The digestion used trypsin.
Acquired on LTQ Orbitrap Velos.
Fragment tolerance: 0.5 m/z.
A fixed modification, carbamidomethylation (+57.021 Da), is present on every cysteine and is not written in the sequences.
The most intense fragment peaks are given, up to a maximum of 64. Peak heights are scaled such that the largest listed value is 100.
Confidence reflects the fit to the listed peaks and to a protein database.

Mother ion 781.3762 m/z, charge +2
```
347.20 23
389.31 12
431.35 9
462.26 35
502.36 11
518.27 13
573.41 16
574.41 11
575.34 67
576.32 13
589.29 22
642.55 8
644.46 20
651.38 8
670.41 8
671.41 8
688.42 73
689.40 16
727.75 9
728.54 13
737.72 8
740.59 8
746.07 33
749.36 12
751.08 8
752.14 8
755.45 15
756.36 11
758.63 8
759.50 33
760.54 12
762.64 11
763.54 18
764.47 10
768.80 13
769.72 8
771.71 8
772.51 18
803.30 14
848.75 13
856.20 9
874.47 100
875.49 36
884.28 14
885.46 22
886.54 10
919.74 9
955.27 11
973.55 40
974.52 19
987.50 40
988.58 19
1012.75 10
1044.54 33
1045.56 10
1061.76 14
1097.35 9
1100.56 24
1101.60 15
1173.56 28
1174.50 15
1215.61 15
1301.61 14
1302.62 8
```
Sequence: M(ox)LQEAVDALLDN(deam)GR [95%]
PTMs: oxidation on M1 and deamidation on N12; Molecular formula: C64H108N18O25S; Theoretical neutral mass: 1560.7454 Da; Explained intensity: 64%
Interpreted peaks:
ion	m/z
y8	874.47
y6 or b6	688.42
y5	575.34
b9	987.50
y9	973.55
y8+i	875.49
y4	462.26
y10	1044.54
y7	759.50
y11	1173.56
b10	1100.56
y3	347.20
b5	589.29
b9+i	988.58
y9+i	974.52
precursor-H2O^2	772.51
y11+i	1174.50
b10+i	1101.60
b11	1215.61
y12	1301.61
b7	803.30
b4	518.27
y5+i	576.32
y7+i	760.54
b3	389.31
y10+i	1045.56
b6-H2O or y6-H2O	670.41
y12^2	651.38